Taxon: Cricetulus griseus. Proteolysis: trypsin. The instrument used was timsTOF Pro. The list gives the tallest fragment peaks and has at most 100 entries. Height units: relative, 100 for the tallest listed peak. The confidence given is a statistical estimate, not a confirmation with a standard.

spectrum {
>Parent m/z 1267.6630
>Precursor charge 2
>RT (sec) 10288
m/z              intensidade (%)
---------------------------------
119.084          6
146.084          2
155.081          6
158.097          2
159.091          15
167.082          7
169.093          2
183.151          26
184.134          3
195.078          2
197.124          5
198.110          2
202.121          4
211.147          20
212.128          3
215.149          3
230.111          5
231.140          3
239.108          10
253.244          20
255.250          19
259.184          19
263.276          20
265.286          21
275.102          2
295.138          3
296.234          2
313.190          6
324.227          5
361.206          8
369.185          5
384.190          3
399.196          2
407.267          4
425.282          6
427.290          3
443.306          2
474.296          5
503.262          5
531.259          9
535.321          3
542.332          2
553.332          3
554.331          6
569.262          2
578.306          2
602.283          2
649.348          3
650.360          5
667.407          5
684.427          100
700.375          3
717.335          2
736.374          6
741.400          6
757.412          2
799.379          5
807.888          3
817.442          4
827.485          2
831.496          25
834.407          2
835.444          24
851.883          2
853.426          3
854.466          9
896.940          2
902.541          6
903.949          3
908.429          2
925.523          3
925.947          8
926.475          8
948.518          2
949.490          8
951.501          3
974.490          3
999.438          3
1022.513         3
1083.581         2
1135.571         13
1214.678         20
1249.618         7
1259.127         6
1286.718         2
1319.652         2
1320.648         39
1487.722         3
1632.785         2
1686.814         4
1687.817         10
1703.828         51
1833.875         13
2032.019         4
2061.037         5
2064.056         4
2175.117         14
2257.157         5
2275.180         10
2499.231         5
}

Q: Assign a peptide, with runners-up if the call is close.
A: (+304.21)-SDAASVNWNAPSQAFPLITQL
Confidence in the match: 0.99

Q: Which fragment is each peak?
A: y6 684.427, b14 1703.828, b10 1320.648, y7 831.496, b6 835.444, y11 1214.678, imm W 159.091, b15-NH3 1833.875, b8 1135.571, b19 2275.180, int(PSQAF) 531.259, y3 361.206, b7 949.490, b9 1249.618, y8 902.541, b5 736.374, parent-NH3^2 1259.127, b17 2061.037, int(TQ) 230.111, y6-NH3 667.407, y4 474.296, int(PLI) 324.227, b19-H2O 2257.157, b14-NH3 1686.814, b6-H2O 817.442, int(APSQ) 384.190, b4 649.348, int(PLITQ) 553.332, b12-NH3 1487.722, b3 578.306, b13 1632.785

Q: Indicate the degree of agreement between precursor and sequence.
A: Calculation gives m/z 1267.6641, hence an error of -0.9 ppm.